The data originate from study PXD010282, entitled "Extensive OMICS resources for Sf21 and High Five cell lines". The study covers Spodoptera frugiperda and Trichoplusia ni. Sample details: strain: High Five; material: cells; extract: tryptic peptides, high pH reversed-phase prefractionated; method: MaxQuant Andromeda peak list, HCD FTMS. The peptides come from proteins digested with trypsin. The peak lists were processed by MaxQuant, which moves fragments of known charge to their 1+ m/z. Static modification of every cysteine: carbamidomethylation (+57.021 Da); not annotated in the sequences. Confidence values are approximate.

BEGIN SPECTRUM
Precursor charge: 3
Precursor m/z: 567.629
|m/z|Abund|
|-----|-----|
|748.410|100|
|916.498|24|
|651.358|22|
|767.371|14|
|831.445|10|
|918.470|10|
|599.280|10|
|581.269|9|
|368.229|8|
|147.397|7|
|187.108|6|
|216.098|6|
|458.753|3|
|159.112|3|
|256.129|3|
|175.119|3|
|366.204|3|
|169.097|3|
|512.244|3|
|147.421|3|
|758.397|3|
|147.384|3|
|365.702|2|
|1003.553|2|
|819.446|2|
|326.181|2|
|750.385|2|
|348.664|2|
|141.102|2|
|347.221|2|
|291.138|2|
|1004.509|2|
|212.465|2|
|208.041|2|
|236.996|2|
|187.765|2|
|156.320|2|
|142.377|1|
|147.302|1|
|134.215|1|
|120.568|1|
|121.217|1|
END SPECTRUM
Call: VSPASAGGASPAPPAAAGHK - probable
Modified residues: none
Backbone bonds with an ion: 5 of 19
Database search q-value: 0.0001
Protein: Tyrosine-protein phosphatase non-receptor type 23-like (LOC113493135, A0A7E5VEN6)
Organism: Trichoplusia ni
Observed mass: 1699.865 Da
Stretches of unproven order: V1-S2, P3-S10, P14-K20
Marked peaks: {"a2": 159.112, "b2-H2O": 169.097, "b2": 187.108, "internal SAG": 216.098, "internal SPA": 256.129, "y7^2": 326.181, "y10^2": 458.753, "y7": 651.358, "y8": 748.410, "b10-H2O": 767.371, "y9": 819.446, "y10": 916.498}